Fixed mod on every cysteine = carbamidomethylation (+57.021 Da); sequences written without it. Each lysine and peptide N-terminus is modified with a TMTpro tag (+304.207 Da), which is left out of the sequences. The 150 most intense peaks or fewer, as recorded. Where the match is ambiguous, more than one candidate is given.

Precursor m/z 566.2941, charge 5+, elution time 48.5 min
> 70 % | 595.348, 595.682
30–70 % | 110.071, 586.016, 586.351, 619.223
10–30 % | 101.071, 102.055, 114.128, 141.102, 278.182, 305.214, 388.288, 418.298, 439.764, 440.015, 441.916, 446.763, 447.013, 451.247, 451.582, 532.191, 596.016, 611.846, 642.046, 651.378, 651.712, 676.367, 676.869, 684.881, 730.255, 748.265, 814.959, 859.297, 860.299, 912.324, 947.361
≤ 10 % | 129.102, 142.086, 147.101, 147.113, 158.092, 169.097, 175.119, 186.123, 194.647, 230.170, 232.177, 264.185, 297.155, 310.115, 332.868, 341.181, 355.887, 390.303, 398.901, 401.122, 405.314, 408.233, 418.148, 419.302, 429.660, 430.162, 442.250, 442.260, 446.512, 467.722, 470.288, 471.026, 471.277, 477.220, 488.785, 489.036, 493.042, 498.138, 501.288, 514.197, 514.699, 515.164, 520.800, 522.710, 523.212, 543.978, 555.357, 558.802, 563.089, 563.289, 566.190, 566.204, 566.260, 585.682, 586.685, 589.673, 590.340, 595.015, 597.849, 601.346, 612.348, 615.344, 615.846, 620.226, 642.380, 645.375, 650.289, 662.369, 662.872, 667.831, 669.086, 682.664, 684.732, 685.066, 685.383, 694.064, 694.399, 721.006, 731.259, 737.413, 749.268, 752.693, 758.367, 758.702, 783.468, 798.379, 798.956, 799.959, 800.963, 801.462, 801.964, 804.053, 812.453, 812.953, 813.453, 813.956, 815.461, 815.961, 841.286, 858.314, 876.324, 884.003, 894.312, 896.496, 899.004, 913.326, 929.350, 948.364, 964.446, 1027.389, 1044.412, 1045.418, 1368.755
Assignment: IHIDRGPEEKPAQESNY[Phospho]R 99%
Species: Homo sapiens
Order not fixed by the main ion series: I3-D4, P7-E8
Marked peaks: immonium Q 101.071; immonium E 102.055; immonium H 110.071; int. PA-CO 141.102; y1-NH3 158.092; int. PA 169.097; y1 175.119; b2²⁺ 278.182; int. PAQ 297.155; tag ion 305.214; y4²⁺ 310.115; b6³⁺ 332.868; a1 390.303; y2-NH3 401.122; b8³⁺ 408.233; y2 418.148; b1 418.298; b1 isotope 419.302; y6-H2O²⁺ 429.660; y6-H2O²⁺ isotope 430.162; b9³⁺ 451.247; b9³⁺ isotope 451.582; b5²⁺ 470.288; y8-NH3²⁺ 514.197; y8-NH3²⁺ isotope 514.699; y3-NH3 515.164; y8²⁺ 522.710; y8²⁺ isotope 523.212; y3 532.191; b2 555.357; b10³⁺ 595.348; b10³⁺ isotope 595.682; b10³⁺ 2nd isotope 596.016; b8²⁺ 611.846; b8²⁺ isotope 612.348; y4 619.223; y4 isotope 620.226; b12³⁺ 651.378; b12³⁺ isotope 651.712; b9²⁺ 676.367; b9²⁺ isotope 676.869; b13³⁺ 694.064; b13³⁺ isotope 694.399; y5-H2O 730.255; y5-H2O isotope 731.259; y5 748.265; y5 isotope 749.268; y16³⁺ 758.367; y16³⁺ isotope 758.702; b4 783.468; y17³⁺ 804.053; y6-H2O 858.314; y6-NH3 859.297; y6-NH3 isotope 860.299; y6 876.324; b10-NH3²⁺ 884.003; y7-H2O 929.350; y7 947.361; y7 isotope 948.364; y8-NH3 1027.389; y8 1044.412; y8 isotope 1045.418

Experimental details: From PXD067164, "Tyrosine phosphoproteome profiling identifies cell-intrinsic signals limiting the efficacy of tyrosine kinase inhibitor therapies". The analysed material came from Homo sapiens. Conditions of this sample: material: cultured cancer cells; medium: RPMI-1640 with 10% FBS; extract: phosphotyrosine peptide immunoprecipitation then Fe-NTA enrichment. Proteins were subjected to digestion with trypsin. Which instrument and fragmentation? Orbitrap Exploris 480 and HCD.